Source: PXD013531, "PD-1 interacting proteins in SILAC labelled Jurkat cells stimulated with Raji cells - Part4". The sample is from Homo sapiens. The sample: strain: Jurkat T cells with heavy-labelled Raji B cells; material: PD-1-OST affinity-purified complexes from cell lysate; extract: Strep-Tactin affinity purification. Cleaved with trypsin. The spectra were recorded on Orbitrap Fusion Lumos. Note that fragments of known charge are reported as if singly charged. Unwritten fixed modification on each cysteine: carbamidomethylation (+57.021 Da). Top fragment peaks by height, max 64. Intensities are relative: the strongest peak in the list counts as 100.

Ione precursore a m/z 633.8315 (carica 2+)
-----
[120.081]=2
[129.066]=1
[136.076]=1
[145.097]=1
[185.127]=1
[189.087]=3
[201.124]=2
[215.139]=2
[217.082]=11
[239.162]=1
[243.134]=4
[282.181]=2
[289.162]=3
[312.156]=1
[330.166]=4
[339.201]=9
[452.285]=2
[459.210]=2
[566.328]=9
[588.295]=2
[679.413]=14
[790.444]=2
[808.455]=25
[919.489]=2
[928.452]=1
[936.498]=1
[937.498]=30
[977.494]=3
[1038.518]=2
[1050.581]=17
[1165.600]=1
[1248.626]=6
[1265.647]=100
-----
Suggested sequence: TDLEELNLGPR[Label:13C(6)15N(4)], probability 0.99
PTMs: a heavy SILAC label on R11; Calculated monoisotopic mass: 1265.6491 Da; Share of listed intensity explained: 53%; Backbone bonds with an ion: 10 of 10; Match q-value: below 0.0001; Source protein: Arfaptin-1 (ARFIP1, P53367); Taxon: Homo sapiens; Order taken from the database: none
Assignments:
-----
[120.081]=2 <?>
[129.066]=1 <?>
[136.076]=1 <?>
[145.097]=1 <?>
[185.127]=1 <y1+>
[189.087]=3 <a2+>
[201.124]=2 <?>
[215.139]=2 <int(LE-CO)>
[217.082]=11 <b2+>
[239.162]=1 <?>
[243.134]=4 <int(LE)>
[282.181]=2 <y2+>
[289.162]=3 <?>
[312.156]=1 <b3-H2O+>
[330.166]=4 <b3+>
[339.201]=9 <y3+>
[452.285]=2 <y4+>
[459.210]=2 <b4+>
[566.328]=9 <y5+>
[588.295]=2 <?>
[679.413]=14 <y6+>
[790.444]=2 <y7-H2O+>
[808.455]=25 <y7+>
[919.489]=2 <y8-H2O+>
[928.452]=1 <?>
[936.498]=1 <?>
[937.498]=30 <y8+>
[977.494]=3 <?>
[1038.518]=2 <?>
[1050.581]=17 <y9+>
[1165.600]=1 <y10+>
[1248.626]=6 <?>
[1265.647]=100 <?>
-----